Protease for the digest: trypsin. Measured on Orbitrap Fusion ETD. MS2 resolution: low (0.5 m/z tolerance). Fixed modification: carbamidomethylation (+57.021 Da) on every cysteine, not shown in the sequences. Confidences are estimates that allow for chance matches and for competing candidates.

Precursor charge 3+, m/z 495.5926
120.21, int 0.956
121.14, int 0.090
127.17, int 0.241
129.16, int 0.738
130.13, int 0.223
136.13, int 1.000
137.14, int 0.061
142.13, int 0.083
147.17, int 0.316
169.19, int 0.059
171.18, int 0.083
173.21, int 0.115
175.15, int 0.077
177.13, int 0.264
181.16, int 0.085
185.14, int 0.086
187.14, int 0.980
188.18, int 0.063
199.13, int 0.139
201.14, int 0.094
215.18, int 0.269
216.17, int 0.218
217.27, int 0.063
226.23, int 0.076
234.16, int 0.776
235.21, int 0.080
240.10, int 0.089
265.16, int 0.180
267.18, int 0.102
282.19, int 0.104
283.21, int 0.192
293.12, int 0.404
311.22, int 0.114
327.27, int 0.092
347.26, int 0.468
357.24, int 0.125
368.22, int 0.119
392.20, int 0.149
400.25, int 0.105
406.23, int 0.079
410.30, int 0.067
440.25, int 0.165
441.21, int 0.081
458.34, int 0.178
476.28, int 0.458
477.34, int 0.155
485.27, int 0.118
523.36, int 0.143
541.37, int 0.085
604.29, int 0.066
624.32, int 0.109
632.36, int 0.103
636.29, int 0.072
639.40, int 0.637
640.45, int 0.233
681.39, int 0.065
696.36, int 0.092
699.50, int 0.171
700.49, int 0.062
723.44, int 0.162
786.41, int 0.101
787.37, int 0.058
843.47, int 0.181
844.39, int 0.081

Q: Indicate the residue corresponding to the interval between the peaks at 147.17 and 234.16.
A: Observed 86.99, residue mass 87.03, matched to serine (S).

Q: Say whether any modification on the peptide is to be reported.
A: No reportable modification.

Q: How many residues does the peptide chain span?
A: A total of 13 residues.

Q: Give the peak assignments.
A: immonium F = 120.21 | y1-H2O = 129.16 | immonium Y = 136.13 | y1 = 147.17 | a2 = 187.14 | b2 = 215.18 | y2 = 234.16 | y3 = 347.26 | b4 = 440.25 | y4-H2O = 458.34 | y4 = 476.28 | y4 isotope = 477.34 | b5-H2O or y9^2+ = 523.36 | b5 = 541.37 | y5 = 639.40 | y5 isotope = 640.45 | b7-H2O = 681.39 | b7 = 699.50 | b7 isotope = 700.49 | y6 = 786.41 | y6 isotope = 787.37 | y7 = 843.47 | y7 isotope = 844.39

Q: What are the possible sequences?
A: {"DVKPTTGFYEISK": 0.99}

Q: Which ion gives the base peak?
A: That's immonium Y at m/z 136.13, in other words the immonium ion of tyrosine.

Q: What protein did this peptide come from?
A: Enamine deaminase RidA, house cleaning of reactive enamine intermediates, YjgF/YER057c/UK114 family (SAMN02927916_1555, A0ABY0LJF6, Flavobacterium anhuiense), residues 98 to 110; the same sequence is also encoded elsewhere (other genes: 1).